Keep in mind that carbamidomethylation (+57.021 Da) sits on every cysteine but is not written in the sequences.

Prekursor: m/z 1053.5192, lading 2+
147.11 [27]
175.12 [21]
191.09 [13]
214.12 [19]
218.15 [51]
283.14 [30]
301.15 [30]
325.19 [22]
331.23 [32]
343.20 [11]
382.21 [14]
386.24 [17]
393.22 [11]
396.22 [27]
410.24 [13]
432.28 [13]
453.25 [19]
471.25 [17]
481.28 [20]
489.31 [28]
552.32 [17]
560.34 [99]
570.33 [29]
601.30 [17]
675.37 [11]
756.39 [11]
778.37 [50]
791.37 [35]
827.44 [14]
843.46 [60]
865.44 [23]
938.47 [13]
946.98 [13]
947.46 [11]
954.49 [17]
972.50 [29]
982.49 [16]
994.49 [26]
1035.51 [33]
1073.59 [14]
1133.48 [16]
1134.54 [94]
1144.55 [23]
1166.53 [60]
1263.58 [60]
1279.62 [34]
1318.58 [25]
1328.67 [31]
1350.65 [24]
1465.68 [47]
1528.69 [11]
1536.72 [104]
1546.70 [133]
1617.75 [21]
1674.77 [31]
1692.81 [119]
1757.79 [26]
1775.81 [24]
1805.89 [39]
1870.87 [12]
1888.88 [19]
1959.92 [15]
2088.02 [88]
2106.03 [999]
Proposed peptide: unknown
Observed mass: 2105.024 Da

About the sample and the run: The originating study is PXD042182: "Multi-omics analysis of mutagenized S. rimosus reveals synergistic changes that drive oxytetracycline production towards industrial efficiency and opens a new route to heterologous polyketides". The biological material was derived from Streptomyces rimosus subsp. rimosus. Recorded for this sample: material: cells. Protease: trypsin. The mass spectrometer used for acquisition was Q Exactive HF. The software merged each recognised isotope cluster into one peak at charge 1.